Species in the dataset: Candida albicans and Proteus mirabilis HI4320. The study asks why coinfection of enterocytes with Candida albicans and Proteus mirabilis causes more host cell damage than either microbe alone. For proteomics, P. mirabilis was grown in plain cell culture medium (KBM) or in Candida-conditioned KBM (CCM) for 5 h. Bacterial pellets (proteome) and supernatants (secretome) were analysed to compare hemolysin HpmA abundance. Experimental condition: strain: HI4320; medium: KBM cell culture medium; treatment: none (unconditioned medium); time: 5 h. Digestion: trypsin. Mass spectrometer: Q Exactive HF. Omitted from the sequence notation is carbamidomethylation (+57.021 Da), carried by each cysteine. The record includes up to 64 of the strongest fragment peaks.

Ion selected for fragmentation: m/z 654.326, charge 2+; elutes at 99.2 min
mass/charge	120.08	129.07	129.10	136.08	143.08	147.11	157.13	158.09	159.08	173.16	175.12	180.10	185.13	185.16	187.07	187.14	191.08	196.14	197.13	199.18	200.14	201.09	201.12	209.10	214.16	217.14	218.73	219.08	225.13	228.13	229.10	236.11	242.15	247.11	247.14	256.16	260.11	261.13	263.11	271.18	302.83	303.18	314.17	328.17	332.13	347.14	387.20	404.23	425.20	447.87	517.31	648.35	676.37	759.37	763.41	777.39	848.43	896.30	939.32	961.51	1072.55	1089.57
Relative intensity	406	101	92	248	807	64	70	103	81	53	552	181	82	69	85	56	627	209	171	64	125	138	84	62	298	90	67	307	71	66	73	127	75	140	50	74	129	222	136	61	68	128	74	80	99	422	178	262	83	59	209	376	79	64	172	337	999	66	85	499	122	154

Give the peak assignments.
129.07 int GA, 157.13 int IA-CO, 158.09 y1-NH3, 159.08 int TG, 175.12 y1, 185.13 int IA, 191.08 a2, 201.09 int AE, 214.16 int QI-CO, 219.08 b2, 242.15 int QI, 260.11 int MQ, 303.18 y3, 314.17 int IAE, 332.13 int AEM, 347.14 b3, 387.20 y4-NH3, 404.23 y4, 517.31 y5, 648.35 y6, 759.37 y7-H2O, 777.39 y7, 848.43 y8, 961.51 y9, 1072.55 y10-NH3, 1089.57 y10

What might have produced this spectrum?
SMQIAEMLTGAR, secure, 99%

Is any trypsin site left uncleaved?
None.

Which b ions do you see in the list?
b2 and b3.